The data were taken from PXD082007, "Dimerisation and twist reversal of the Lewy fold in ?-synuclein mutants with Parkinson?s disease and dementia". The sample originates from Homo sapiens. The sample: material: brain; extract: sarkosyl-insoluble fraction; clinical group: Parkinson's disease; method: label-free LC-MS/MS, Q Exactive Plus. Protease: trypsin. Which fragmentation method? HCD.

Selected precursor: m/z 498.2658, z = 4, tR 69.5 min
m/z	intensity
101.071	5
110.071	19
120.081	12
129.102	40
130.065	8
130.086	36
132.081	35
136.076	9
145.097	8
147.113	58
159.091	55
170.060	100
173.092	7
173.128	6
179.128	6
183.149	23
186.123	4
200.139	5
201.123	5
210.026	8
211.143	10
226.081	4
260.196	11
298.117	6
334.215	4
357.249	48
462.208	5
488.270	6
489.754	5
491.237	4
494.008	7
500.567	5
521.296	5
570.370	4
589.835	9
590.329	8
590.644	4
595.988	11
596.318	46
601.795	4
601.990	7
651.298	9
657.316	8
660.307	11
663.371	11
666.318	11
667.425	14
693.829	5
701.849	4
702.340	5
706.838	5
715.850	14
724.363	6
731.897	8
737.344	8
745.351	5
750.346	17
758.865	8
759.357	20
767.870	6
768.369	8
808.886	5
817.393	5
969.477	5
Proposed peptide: WQNVHFHRSGSPTVPIK
P(correct): 99%
Other possibilities: none in contention
Modifications: none | Mass error: +0.4 ppm | Explained intensity: 53% | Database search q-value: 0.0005 | From protein: Calcium/calmodulin-dependent protein kinase type II subunit delta (CAMK2D, Q13557) | Position in protein: 462-478 | Order not shown by the fragments: Q2-N3, H7-T13
What each peak is: 147.11 -> y1, 159.09 -> imm(W), 357.25 -> y3, 129.10 -> y1-H2O, 130.09 -> y1-NH3, 183.15 -> PI-CO internal, 759.36 -> b13-NH3(2+), 110.07 -> imm(H), 120.08 -> imm(F), 663.37 -> y12(2+), 660.31 -> b11-NH3(2+), 260.20 -> y2, 211.14 -> PI internal, 589.84 -> y11(2+), 758.87 -> b13-H2O(2+), 731.90 -> y13(2+), 768.37 -> b13(2+) isotope, 601.99 -> y16(3+), 494.01 -> precursor-NH3(4+), 488.27 -> y13(3+), 179.13 -> y3(2+), 173.13 -> TV-CO internal, 767.87 -> b13(2+), 298.12 -> b2-NH3, 101.07 -> imm(Q), 808.89 -> b14-NH3(2+), 201.12 -> TV internal, 521.30 -> y14(3+), 817.39 -> b14(2+)